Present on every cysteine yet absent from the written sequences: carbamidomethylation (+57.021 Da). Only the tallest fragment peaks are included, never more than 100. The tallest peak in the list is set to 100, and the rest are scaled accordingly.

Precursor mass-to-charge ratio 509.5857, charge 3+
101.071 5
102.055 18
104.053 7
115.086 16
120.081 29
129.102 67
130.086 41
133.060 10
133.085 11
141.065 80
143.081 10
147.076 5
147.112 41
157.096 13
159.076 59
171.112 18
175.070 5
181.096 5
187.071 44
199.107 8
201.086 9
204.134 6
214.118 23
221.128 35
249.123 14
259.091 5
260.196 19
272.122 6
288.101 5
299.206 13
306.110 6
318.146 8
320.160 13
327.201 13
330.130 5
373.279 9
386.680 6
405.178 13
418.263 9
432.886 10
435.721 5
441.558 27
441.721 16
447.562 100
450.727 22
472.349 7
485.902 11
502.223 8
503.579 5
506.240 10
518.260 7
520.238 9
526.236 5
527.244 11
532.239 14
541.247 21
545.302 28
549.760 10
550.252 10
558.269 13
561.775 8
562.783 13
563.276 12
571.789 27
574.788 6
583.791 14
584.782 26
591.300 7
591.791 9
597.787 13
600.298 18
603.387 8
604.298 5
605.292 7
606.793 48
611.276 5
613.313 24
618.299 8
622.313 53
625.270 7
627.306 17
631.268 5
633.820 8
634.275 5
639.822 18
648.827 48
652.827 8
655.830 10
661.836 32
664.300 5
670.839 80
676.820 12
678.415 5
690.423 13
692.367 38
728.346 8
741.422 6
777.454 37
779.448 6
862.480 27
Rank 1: none found
Measured neutral mass: 1525.735 Da

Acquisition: Organism(s): Marchantia polymorpha. The sample: run type: fraction series; material: thallus with rhizoids; pooled conditions: Tak-1, Tak-2, Mpfer-1, Mpmri-1; extract: strong cation exchange fractionation; fraction: SCX fraction 6. The proteins were cleaved with trypsin. MS instrument: Q Exactive Plus | fragmentation: HCD.